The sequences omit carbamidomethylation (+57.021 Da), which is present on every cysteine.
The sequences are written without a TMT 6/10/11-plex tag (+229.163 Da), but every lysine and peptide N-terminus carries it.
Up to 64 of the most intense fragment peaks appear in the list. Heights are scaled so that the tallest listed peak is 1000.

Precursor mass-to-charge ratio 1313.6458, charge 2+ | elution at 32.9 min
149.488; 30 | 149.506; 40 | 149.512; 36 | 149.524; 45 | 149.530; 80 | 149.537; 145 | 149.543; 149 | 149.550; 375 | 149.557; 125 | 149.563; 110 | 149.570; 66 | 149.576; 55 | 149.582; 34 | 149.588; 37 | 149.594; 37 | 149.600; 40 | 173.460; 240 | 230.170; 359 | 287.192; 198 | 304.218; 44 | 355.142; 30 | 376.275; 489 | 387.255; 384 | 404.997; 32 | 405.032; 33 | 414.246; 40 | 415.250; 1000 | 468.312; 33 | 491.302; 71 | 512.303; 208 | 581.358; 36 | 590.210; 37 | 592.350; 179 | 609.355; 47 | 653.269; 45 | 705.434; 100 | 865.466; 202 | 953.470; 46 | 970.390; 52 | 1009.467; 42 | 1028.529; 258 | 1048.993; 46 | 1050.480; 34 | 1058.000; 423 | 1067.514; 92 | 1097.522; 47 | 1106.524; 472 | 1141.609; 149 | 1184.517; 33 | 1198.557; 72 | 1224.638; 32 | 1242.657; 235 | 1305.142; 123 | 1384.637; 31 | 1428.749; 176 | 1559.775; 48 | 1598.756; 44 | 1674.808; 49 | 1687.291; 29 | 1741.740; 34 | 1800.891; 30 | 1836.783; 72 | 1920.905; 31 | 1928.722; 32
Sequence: GQPPPCSNMWTLYCLTDK (0.99)
Modified residues: only the fixed ones
Molecular formula: C110[13C]8H182N26[15N]2O33S3
Calculated mass: 2625.2795 Da
Precursor error: -0.9 ppm
Intensity explained: 72%
Bonds covered: 15 of 17
Protein's organism: Homo sapiens
Order not shown by the fragments: P5-S7
Annotation: tag ion 230.17 | b(1) 287.19 | PPC internal 355.14 | y(1) 376.28 | a(2) 387.26 | b(2) 415.25 | y(2) 491.30 | b(3) 512.30 | a(4) 581.36 | y(3) 592.35 | b(4) 609.36 | PPPCSN internal 653.27 | y(4) 705.43 | y(5) 865.47 | b(7) 953.47 | y(14)++ 1009.47 | y(6) 1028.53 | y(15)-H2O++ 1048.99 | b(8)-NH3 1050.48 | y(15)++ 1058.00 | b(8) 1067.51 | y(16)-H2O++ 1097.52 | y(16)++ 1106.52 | y(7) 1141.61 | b(9) 1198.56 | y(8)-H2O 1224.64 | y(8) 1242.66 | p-NH3++ 1305.14 | b(10) 1384.64 | y(9) 1428.75 | y(10) 1559.78 | b(12) 1598.76

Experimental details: Organism(s): Homo sapiens. Recorded for this sample: material: sperm from semen; clinical group: normal. Protease: trypsin. Spectra were acquired by HCD fragmentation; the instrument was Orbitrap Fusion.